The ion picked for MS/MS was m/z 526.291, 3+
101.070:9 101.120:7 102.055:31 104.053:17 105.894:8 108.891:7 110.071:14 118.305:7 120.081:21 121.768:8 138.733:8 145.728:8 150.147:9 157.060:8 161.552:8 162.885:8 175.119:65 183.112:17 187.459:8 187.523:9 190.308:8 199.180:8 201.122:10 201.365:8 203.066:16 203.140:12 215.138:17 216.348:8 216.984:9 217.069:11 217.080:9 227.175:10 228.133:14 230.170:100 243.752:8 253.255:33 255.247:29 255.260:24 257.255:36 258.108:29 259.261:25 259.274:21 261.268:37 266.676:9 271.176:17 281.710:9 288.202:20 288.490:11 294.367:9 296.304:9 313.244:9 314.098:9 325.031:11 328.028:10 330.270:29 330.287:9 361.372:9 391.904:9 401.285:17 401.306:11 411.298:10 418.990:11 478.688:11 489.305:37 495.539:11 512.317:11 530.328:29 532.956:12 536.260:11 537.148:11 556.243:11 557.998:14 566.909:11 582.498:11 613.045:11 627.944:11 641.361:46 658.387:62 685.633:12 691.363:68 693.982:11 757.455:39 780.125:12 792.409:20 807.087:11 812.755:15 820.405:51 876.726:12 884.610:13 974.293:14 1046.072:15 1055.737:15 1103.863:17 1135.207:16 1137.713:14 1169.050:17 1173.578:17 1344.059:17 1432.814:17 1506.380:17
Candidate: K(+229.16)MSDEVQEIIR
Match confidence: almost certain, 99%
Could also be: -
Mods: a TMT 6/10/11-plex tag on K1; Monoisotopic mass: 1575.8493 Da; Bond coverage: 8 of 10; Protein's organism: Mytilus galloprovincialis; Neutral mass: 1575.851 Da; Stretches of unproven order: K1-M2, S3-D4
Ions assigned: imm(Q) at 101.07, imm(E) at 102.06, imm(M) at 104.05, y(1) at 175.12, cleaved tag at 230.17, y(2)-NH3 at 271.18, y(2) at 288.20, a(1) at 330.27, y(3) at 401.29, b(2) at 489.31, y(4)-H2O at 512.32, y(4) at 530.33, y(5)-NH3 at 641.36, y(5) at 658.39, b(4) at 691.36, y(6) at 757.46, a(5) at 792.41, b(5) at 820.41

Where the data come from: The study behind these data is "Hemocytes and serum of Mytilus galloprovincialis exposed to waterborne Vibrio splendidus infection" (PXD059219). Sample origin: Mytilus galloprovincialis. The peptides come from proteins digested with trypsin. The spectra were recorded on LTQ Orbitrap Elite.